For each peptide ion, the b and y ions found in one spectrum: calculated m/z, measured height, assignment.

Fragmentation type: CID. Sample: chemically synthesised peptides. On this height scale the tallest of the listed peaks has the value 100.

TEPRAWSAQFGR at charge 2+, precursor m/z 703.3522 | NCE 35
231.0975	1	b2
232.1404	1	y2
333.1719	1	y6^2
371.1876	1	b6^2
379.2088	1	y3
426.2116	1	y7^2
450.2221	1	b8^2
461.7301	1	y8^2
484.2514	1	b4
507.2674	1	y4
514.2514	1	b9^2
539.7807	1	y9^2
555.2885	1	b5
578.3045	1	y5
588.3071	100	y10^2
616.2964	1	b11^2
652.8284	1	y11^2
665.3365	2	y6
741.3679	1	b6
828.3999	1	b7
851.4158	2	y7
899.4370	1	b8
922.4530	4	y8
1027.4956	1	b9
1078.5541	1	y9
1174.5640	1	b10
1175.6068	1	y10
1231.5854	1	b11

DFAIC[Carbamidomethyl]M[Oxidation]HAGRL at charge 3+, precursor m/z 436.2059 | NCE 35
132.1019	1	y1
173.1159	1	y3^2
263.1026	12	b2
277.1639	1	y5^2
288.2030	1	y2
334.1397	5	b3
345.2245	1	y3
350.6816	1	y6^2
416.2616	1	y4
430.6969	1	y7^2
446.1780	1	b7^2
447.2238	1	b4
481.6966	1	b8^2
487.2390	18	y8^2
510.2073	1	b9^2
522.7575	100	y9^2
553.3205	2	y5
588.2579	2	b10^2
596.2917	1	y10^2
607.2545	1	b5
700.3559	1	y6
754.2899	1	b6
860.3865	1	y7
891.3488	1	b7
1019.4073	1	b9
1044.5077	1	y9

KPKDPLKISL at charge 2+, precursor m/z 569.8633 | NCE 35
219.1339	10	y2
226.1550	17	b2
287.2021	1	y5^2
332.2180	8	y3
340.2105	2	b6^2
354.2500	5	b3
393.2420	1	y7^2
404.2580	9	b7^2
457.2895	5	y8^2
460.8000	100	b8^2
469.2769	35	b4
504.3160	62	b9^2
505.8159	21	y9^2
670.4498	48	y6
679.4138	12	b6
785.4767	9	y7
807.5087	25	b7
913.5717	15	y8
920.5928	11	b8
1007.6248	2	b9
1010.6245	9	y9

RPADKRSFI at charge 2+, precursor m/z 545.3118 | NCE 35
254.1611	3	b2
261.6554	1	y4^2
279.1703	1	y2
325.1983	2	b3
362.7143	2	b6^2
366.2024	1	y3
383.2163	1	y6^2
406.2303	2	b7^2
418.7349	1	y7^2
440.2252	83	b4
467.2613	6	y8^2
479.7645	17	b8^2
522.3035	6	y4
568.3202	1	b5
650.3984	100	y5
724.4213	1	b6
765.4254	1	y6
811.4533	1	b7
836.4625	2	y7
933.5153	12	y8
958.5217	1	b8

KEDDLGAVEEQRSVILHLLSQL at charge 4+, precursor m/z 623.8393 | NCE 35
187.0895	1	b3^2
258.1448	1	b2
260.1605	2	y2
301.1450	1	b5^2
347.1925	12	y3
365.1743	2	b7^2
373.1718	1	b3
412.2554	1	y7^2
414.7085	3	b8^2
457.5564	2	b12^3
460.2766	2	y4
468.7975	1	y8^2
469.6208	1	y12^3
479.2298	3	b9^2
486.5671	2	b13^3
488.1987	1	b4
512.6350	1	y13^3
518.3317	1	y9^2
543.7511	2	b10^2
555.6492	1	y14^3
557.2845	4	b15^3
573.3607	1	y5
588.6720	1	y15^3
601.2828	3	b5
612.3510	1	y16^3
631.3582	1	y17^3
640.6656	3	b17^3
658.3043	3	b6
685.8309	2	b12^2
703.9276	1	y12^2
707.3952	5	y19^3
710.4196	4	y6
729.3414	15	b7
729.3470	15	b13^2
745.0656	100	b20^3
745.7375	100	y20^3
768.4489	3	y13^2
778.8812	18	b14^2
823.5036	2	y7
828.4098	3	b8
832.9702	7	y14^2
835.4232	4	b15^2
882.5043	2	y15^2
891.9653	1	b16^2
918.0229	1	y16^2
936.5877	3	y8
946.5336	1	y17^2
957.4524	1	b9
960.4947	1	b17^2
1017.0367	1	b18^2
1035.6561	1	y9
1060.5891	1	y19^2
1073.5787	1	b19^2
1086.4950	1	b10
1117.0947	2	b20^2
1118.1027	1	y20^2
1122.6881	1	y10

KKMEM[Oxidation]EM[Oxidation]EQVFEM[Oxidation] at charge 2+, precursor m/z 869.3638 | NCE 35
257.1972	1	b2
295.0958	4	y2
388.2377	2	b3
397.1828	1	b6^2
442.1642	13	y3
517.2803	6	b4
535.2218	1	b8^2
541.2327	8	y4
599.2510	2	b9^2
648.7853	16	b10^2
664.3157	8	b5
669.2913	6	y5
722.3195	29	b11^2
786.8408	82	b12^2
793.3583	10	b6
798.3339	6	y6
805.3163	100	y12^2
940.3937	5	b7
945.3693	3	y7
1069.4363	5	b8
1074.4119	2	y8
1197.4949	11	b9
1221.4473	5	y9
1296.5632	32	b10
1350.4899	2	y10
1443.6317	19	b11
1481.5303	2	y11
1572.6743	7	b12
1609.6252	2	y12

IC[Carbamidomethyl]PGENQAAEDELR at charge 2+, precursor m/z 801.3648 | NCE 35
274.1220	2	b2
288.2030	1	y2
371.1747	1	b3
402.1983	1	y7^2
417.2456	1	y3
428.1962	1	b4
466.2276	1	y8^2
523.2491	1	y9^2
532.2725	2	y4
557.2388	1	b5
587.7704	1	y10^2
616.2811	1	y11^2
661.3151	1	y5
664.8075	100	y12^2
671.2817	1	b6
732.3522	2	y6
744.8228	5	y13^2
803.3893	1	y7
870.3774	1	b8
931.4479	1	y8
941.4146	1	b9
1045.4908	2	y9
1070.4572	1	b10
1174.5334	1	y10
1185.4841	1	b11
1231.5549	1	y11
1314.5266	1	b12
1328.6077	16	y12
1427.6107	1	b13

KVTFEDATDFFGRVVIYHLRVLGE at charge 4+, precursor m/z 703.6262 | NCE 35
205.0819	2	y2
228.1707	6	b2
275.1643	1	y7^3
287.1714	1	y5^2
303.1683	1	b5^2
318.1660	2	y3
329.2183	4	b3
329.5188	4	y8^3
360.6818	2	b6^2
367.2135	1	y9^3
396.2003	2	b7^2
400.2363	1	y10^3
417.2344	5	y4
433.2591	1	y11^3
446.7242	1	b8^2
476.2867	8	b4
485.2928	2	y12^3
493.7745	33	y8^2
504.2376	3	b9^2
504.2999	3	y13^3
505.5807	3	b13^3
538.6035	2	b14^3
550.3166	6	y9^2
553.3228	6	y14^3
571.6263	2	b15^3
573.3355	45	y5
577.7719	2	b10^2
599.8508	14	y10^2
605.3293	8	b5
609.3210	2	b16^3
640.6879	7	y16^3
649.3850	8	y11^2
651.3060	3	b11^2
663.6754	2	b17^3
674.3704	14	y17^3
679.8168	5	b12^2
686.4196	99	y6
698.0494	1	y18^3
720.3563	20	b6
727.4355	4	y12^2
736.3918	15	y19^3
755.9463	20	y13^2
757.8674	9	b13^2
779.4059	43	y20^3
791.3934	13	b7
807.4016	18	b14^2
823.4785	87	y7
828.4288	100	y21^3
829.4805	58	y14^2
856.9358	63	b15^2
862.1113	4	y22^3
892.4411	7	b8
903.0147	73	y15^2
913.4778	89	b16^2
960.5281	56	y16^2
986.5418	56	y8
995.0095	98	b17^2
1007.4680	50	b9
1011.0520	58	y17^2
1046.5706	42	y18^2
1063.5389	5	b18^2
1099.6259	25	y9
1104.0840	66	y19^2
1154.5364	4	b10
1168.6053	92	y20^2
1198.6942	6	y10
1242.1395	30	y21^2
1247.6656	1	b21^2
1292.6633	5	y22^2
1297.7627	4	y11
1301.6049	1	b11
1304.2078	1	b22^2
1332.7185	1	b23^2
1358.6263	1	b12
1453.8638	1	y12
1514.7274	1	b13
1613.7958	1	b14
1712.8643	1	b15
1825.9484	1	b16

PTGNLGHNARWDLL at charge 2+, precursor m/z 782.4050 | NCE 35
245.1860	2	y2
256.1292	1	b3
339.1719	1	b7^2
360.2129	1	y3
370.1721	5	b4
396.1934	1	b8^2
444.2403	6	y7^2
483.2562	8	b5
509.7625	5	b10^2
512.7698	5	y8^2
540.2776	3	b6
541.2805	3	y9^2
546.2922	3	y4
602.8021	11	b11^2
654.8440	2	y11^2
660.3156	100	b12^2
677.3365	14	b7
683.3547	28	y12^2
702.3933	22	y5
716.8577	93	b13^2
733.8786	17	y13^2
773.4304	77	y6
791.3795	3	b8
862.4166	5	b9
887.4734	20	y7
1018.5177	10	b10
1024.5323	19	y8
1081.5537	37	y9
1194.6378	8	y10
1204.5970	2	b11
1308.6808	1	y11
1319.6239	4	b12
1365.7021	2	y12
1432.7080	1	b13
1466.7499	1	y13